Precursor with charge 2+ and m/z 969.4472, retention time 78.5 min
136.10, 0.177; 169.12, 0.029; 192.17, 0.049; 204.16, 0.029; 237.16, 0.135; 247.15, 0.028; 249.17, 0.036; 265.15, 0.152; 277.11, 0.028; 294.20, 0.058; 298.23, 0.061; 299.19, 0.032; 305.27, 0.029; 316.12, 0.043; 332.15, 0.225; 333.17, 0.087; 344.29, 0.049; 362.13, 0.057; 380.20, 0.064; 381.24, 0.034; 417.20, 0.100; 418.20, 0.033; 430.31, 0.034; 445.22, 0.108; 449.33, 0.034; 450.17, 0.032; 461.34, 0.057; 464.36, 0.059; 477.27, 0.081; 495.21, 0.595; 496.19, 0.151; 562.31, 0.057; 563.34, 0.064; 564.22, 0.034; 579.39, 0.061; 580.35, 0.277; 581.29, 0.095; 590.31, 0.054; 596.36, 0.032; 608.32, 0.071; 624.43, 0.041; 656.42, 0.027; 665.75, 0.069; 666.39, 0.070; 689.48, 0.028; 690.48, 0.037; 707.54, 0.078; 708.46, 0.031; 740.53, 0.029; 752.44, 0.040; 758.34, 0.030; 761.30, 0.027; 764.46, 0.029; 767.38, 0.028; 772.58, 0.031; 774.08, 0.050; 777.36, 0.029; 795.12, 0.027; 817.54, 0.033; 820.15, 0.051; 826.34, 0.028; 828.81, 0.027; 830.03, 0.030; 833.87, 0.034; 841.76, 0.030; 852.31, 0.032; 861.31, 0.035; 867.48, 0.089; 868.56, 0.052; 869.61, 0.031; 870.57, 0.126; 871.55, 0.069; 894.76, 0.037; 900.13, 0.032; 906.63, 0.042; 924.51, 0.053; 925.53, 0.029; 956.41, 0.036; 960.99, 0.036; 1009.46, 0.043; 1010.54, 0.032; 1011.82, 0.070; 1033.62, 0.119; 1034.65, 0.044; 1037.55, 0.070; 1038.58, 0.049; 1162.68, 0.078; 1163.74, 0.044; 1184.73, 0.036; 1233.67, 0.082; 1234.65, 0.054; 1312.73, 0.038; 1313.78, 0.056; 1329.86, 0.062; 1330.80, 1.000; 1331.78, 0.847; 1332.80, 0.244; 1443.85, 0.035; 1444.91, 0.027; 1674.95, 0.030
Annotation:
- 294.20: y2+ +FK
- 464.36: y4+ +GI
- 579.39: y5+ +N(+0.98)
- 707.54: y6+ +Q
- 870.57: y7+ +Y
- 1033.62: y8+ +Y
- 1162.68: y9+ +E
- 1233.67: y10+ +A
- 1330.80: y11+ +P
- 1443.85: y12+ +I
- 265.15: b2+ +YT
- 380.20: b3+ +D
- 495.21: b4+ +D
- 608.32: b5+ +I
- 562.31: y5-NH3+
- 689.48: y6-H2O+
- 690.48: y6-NH3+
- 1312.73: y11-H2O+
- 1313.78: y11-NH3+
- 247.15: b2-H2O+
- 477.27: b4-H2O+
- 590.31: b5-H2O+
- 758.34: b7-H2O+
- 237.16: a2+
- 580.35: a5+
- 496.19: b4+ isotope
- 708.46: y6+ isotope
- 871.55: y7+ isotope
- 1034.65: y8+ isotope
- 1163.74: y9+ isotope
- 1234.65: y10+ isotope
- 1331.78: y11+ isotope
- 1444.91: y12+ isotope
Ranked matches:
1. YTDDIPAEYYQN(+0.98)GIFK (secure, 98%)
Modifications: deamidation on N12
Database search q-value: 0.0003
Organism: Toxoplasma gondii
Observed mass: 1936.880 Da

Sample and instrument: The biological material was derived from Toxoplasma gondii. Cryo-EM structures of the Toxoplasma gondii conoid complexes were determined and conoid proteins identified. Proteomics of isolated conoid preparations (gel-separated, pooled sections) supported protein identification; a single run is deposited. The peptides result from digestion with trypsin. Recorded on Orbitrap Eclipse. Fragment tolerance: 0.5 m/z.